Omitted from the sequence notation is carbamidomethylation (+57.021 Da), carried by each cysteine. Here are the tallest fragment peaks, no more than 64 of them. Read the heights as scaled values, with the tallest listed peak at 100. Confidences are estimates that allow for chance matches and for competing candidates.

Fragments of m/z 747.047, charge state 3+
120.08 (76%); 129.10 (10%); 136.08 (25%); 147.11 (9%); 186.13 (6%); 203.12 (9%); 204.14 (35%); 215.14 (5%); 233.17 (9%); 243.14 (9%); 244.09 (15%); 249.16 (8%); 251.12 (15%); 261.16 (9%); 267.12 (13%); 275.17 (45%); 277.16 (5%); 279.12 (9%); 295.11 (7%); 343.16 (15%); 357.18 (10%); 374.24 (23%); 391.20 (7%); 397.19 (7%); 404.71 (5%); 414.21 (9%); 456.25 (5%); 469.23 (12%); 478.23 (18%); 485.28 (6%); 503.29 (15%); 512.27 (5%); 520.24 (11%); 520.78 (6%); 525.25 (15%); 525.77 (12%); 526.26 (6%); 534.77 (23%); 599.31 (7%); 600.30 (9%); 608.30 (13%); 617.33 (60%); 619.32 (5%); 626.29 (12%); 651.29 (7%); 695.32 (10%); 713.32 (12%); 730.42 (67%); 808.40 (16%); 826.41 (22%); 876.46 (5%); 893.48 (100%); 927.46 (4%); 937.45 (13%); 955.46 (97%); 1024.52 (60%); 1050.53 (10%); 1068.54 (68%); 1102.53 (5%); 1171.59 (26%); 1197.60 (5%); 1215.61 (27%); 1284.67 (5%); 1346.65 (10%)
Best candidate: GTTHQTSLELFMYLNEVAGK (99%)
Calculated mass: 2238.0991 Da | Bond coverage: 15 of 19 | Protein: Argininosuccinate synthase (ASS1, P00966) | Species: Homo sapiens | Measured neutral mass: 2238.119 Da | Order taken from the database: G1-H4, S7-L8
Fragment annotation:
| m/z | ion |
|---|---|
| 147.11 | y1 |
| 204.14 | y2 |
| 275.17 | y3 |
| 374.24 | y4 |
| 503.29 | y5 |
| 617.33 | y6 |
| 730.42 | y7 |
| 893.48 | y8 |
| 1024.52 | y9 |
| 1171.59 | y10 |
| 1284.67 | y11 |
| 397.19 | b4 |
| 525.25 | b5 |
| 626.29 | b6 |
| 826.41 | b8 |
| 955.46 | b9 |
| 478.23 | b9^2 |
| 1068.54 | b10 |
| 534.77 | b10^2 |
| 1215.61 | b11 |
| 608.30 | b11^2 |
| 1346.65 | b12 |
| 129.10 | y1-18 |
| 186.13 | y2-18 |
| 485.28 | y5-18 |
| 600.30 | y6-17 |
| 876.46 | y8-17 |
| 695.32 | b7-18 |
| 808.40 | b8-18 |
| 404.71 | b8-18^2 |
| 937.45 | b9-18 |
| 469.23 | b9-18^2 |
| 1050.53 | b10-18 |
| 525.77 | b10-18^2 |
| 526.26 | b10-17^2 |
| 1197.60 | b11-18 |
| 599.31 | b11-18^2 |
| 927.46 | a9 |
| 215.14 | internal LE-28 |
| 233.17 | internal LF-28 |
| 243.14 | internal LE |
| 244.09 | internal NE |
| 249.16 | internal YL-28 |
| 251.12 | internal FM-28 |
| 261.16 | internal LF |
| 267.12 | internal MY-28 |
| 277.16 | internal YL |
| 279.12 | internal FM |
| 295.11 | internal MY |
| 343.16 | internal NEV |
| 357.18 | internal LNE |
| 391.20 | internal YLN |
| 456.25 | internal LNEV |
| 520.24 | internal YLNE |
| 120.08 | imm(F) |
| 136.08 | imm(Y) |

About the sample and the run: Species: Homo sapiens. Note that fragmentation was by HCD.